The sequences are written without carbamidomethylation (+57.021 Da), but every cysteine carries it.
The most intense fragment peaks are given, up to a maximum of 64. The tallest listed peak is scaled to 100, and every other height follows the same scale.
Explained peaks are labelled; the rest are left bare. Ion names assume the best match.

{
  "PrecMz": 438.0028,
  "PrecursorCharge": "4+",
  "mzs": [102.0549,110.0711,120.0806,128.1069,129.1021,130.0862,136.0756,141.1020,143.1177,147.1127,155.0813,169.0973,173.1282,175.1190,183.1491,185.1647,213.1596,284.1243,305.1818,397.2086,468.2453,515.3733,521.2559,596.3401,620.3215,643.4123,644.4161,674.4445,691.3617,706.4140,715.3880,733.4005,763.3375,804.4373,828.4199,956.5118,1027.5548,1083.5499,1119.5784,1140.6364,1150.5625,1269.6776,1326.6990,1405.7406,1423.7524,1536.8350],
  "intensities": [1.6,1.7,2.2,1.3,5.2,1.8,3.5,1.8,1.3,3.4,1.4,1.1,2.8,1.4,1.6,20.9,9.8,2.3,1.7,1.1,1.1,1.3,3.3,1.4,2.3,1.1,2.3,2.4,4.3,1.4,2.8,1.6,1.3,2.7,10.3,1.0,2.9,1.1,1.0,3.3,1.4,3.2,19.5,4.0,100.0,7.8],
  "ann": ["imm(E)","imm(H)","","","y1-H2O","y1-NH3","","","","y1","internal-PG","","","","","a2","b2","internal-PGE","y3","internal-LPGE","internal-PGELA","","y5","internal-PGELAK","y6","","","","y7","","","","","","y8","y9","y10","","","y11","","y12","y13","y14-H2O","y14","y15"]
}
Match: LVLPGELAKHAVSEGTK - near certain
Modified residues: none
Backbone bonds with an ion: 13 of 16
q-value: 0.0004

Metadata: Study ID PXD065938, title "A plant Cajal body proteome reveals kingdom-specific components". Sample species: Nicotiana benthamiana. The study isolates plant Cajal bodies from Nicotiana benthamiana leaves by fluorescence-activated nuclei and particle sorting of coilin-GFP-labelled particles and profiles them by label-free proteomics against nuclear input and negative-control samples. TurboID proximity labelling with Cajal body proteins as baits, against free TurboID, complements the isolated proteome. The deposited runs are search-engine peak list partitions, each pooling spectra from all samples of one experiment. Proteolytic enzyme: trypsin. Peaks come from MaxQuant's processed lists, in which most multiply charged fragments are given as 1+.